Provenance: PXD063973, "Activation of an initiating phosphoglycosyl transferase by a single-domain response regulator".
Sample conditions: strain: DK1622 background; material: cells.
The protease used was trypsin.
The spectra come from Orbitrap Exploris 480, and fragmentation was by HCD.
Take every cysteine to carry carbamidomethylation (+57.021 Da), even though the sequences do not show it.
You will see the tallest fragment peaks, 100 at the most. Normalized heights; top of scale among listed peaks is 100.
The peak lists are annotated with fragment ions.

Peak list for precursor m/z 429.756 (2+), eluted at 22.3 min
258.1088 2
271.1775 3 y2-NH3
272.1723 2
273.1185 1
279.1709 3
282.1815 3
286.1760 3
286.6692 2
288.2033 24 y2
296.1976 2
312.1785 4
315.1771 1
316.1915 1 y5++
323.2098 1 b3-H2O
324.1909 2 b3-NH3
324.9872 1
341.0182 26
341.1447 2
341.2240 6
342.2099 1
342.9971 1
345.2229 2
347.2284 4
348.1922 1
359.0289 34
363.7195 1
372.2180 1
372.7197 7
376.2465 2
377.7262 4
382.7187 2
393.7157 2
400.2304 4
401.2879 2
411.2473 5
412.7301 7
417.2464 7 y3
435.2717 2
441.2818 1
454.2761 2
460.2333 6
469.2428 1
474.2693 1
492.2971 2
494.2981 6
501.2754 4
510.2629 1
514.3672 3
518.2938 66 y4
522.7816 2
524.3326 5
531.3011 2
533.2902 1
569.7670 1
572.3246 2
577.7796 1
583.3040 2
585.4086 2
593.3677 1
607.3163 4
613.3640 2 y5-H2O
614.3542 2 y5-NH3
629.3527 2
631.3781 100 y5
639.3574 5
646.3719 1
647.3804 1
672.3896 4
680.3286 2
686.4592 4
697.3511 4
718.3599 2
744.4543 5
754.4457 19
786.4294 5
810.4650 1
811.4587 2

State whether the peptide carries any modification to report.
No.

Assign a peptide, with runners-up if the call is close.
NLITEIR
Confidence: 0.98
Could also be: none
Likely interfering peptide: IEAGEFDLVHR, 3+, precursor 429.22. Ions: 312.1785 [y2] | 411.2473 [y3] | 524.3326 [y4] | 639.3574 [y5] | 786.4294 [y6]